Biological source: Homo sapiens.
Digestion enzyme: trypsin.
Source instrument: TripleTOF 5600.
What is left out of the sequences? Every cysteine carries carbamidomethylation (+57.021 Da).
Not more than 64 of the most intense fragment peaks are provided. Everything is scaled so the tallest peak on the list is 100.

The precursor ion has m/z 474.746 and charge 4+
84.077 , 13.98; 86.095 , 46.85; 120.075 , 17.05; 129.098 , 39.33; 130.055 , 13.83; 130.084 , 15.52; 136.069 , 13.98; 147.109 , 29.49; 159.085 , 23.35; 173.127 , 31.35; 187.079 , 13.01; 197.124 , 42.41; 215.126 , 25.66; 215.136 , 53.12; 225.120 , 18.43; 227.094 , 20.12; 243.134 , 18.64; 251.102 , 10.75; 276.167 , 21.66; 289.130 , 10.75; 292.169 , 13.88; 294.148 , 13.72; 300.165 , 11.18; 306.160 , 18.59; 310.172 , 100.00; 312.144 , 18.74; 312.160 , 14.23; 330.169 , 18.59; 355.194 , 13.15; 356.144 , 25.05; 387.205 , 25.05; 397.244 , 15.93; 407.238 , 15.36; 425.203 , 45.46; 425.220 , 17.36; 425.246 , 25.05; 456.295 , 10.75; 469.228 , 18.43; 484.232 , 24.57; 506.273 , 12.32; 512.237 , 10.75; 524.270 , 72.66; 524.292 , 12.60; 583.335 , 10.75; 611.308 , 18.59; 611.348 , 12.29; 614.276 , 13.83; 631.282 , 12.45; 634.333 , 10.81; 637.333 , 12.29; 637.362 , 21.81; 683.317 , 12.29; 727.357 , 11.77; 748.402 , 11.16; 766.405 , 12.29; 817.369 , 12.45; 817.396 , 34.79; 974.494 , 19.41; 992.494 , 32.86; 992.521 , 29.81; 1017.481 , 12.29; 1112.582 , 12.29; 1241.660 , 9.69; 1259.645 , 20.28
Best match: EISLWFKPEELVDYK (near certain, 99%)
Modified residues: none
Formula: C91H134N18O26
Calculated mass: 1894.9717 Da
Intensity explained: 48%
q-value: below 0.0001
Protein match: Nucleoside diphosphate kinase B (NME2, P22392)
Precursor neutral mass: 1894.955 Da
Residues the ladder does not order: E1-I2, L4-W5, F6-K7, P8-E9, Y14-K15
Fragment assignments: imm(L/I) 86.095, y1-NH3 130.084, a2 215.136, b2-H2O 225.120, b2 243.134, y2 310.172, b3-H2O 312.160, b3 330.169, internal PEE 356.144, internal SLW 387.205, y3 425.203, b4-H2O 425.246, internal PEEL 469.228, y4 524.270, b5-H2O 611.308, y10 2+ 634.333, y5 637.362, y6-H2O 748.402, y6 766.405, y8-H2O 974.494, y8 992.494, b9-H2O 1112.582, b10 1259.645